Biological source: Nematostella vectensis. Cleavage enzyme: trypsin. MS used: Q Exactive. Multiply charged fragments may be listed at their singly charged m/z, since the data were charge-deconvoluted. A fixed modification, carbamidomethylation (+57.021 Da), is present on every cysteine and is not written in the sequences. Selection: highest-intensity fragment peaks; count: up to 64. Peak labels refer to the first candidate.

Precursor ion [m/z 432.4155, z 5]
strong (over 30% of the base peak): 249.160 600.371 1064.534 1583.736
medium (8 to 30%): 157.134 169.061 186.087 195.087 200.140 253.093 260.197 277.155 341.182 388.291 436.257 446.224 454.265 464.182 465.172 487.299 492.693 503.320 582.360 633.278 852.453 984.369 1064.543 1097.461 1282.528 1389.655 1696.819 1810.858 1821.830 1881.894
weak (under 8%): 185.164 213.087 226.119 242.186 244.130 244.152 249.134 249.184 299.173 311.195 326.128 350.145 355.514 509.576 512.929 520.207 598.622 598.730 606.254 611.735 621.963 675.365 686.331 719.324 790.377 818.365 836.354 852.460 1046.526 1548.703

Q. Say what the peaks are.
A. 600.371 y5, 249.160 a2, 1583.736 y14, 1064.534 y9, 186.087 internal AN, 1881.894 y17, 1696.819 y15, 465.172 internal PDHD, 1389.655 y12, 260.197 y2, 341.182 internal PDK, 454.265 internal PDKL, 253.093 internal DH, 1810.858 y16, 582.360 y5-H2O, 388.291 y3, 503.320 y4, 195.087 internal GH, 277.155 b2, 852.460 y7, 350.145 internal HPD, 326.128 internal HGM, 1046.526 y9-H2O, 509.576 y13^3+, 355.514 y9^3+, 242.186 y2-H2O, 213.087 internal PD, 686.331 y12-H2O^2+, 244.130 internal DK, 299.173 internal IAN

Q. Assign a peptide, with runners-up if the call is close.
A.
#1 YIANLGHGMHPDHDPDKLK (prob. 0.99)

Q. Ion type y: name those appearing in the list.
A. y2, y3, y4, y5, y7, y9, y12, y13, y14, y15, y16 and y17.